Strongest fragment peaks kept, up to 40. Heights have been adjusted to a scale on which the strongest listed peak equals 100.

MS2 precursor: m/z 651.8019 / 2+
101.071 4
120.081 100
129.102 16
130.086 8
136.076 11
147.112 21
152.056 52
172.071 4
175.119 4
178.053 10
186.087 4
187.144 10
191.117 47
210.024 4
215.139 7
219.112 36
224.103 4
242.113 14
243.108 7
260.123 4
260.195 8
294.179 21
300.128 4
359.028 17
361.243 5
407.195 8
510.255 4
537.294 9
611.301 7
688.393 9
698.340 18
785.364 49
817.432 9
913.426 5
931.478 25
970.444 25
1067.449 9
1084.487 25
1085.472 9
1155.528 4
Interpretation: FANGQSSTSEFK 99%
PTMs: none; Elemental formula: C56H83N15O21; Matched intensity: 64%; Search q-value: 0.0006; From protein: SH3 domain-containing protein (docA, Q54DS6); Organism: Dictyostelium discoideum; Precursor neutral mass: 1301.589 Da; Residues whose order the peaks leave open: S9-E10
Assigned peaks:
147.11,y1
294.18,y2
510.26,y4
611.30,y5
698.34,y6
785.36,y7
913.43,y8
970.44,y9
1084.49,y10
1155.53,y11
219.11,b2
129.10,y1-18
130.09,y1-17
191.12,a2
172.07,internal NG
186.09,internal AN
243.11,internal ANG
300.13,internal NGQ
101.07,Q immonium
120.08,F immonium

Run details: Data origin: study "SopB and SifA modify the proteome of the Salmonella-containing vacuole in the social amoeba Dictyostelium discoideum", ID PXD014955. Organisms in this study: Dictyostelium discoideum and Salmonella enterica subsp. enterica serovar Typhimurium str. 14028S. Vacuole-enriched fractions run on NuPAGE 4-12% gel, each lane cut into 10 slices, reduced, alkylated, in-gel trypsin digestion, C18 desalting; nano-LC (EASY-nLC 1000, 15 cm C18, 30 min gradient) on Q Exactive Plus, DDA top-10 HCD. The sample: fraction: gel slice 2. The protease here was trypsin. MS2 fragmentation method: HCD.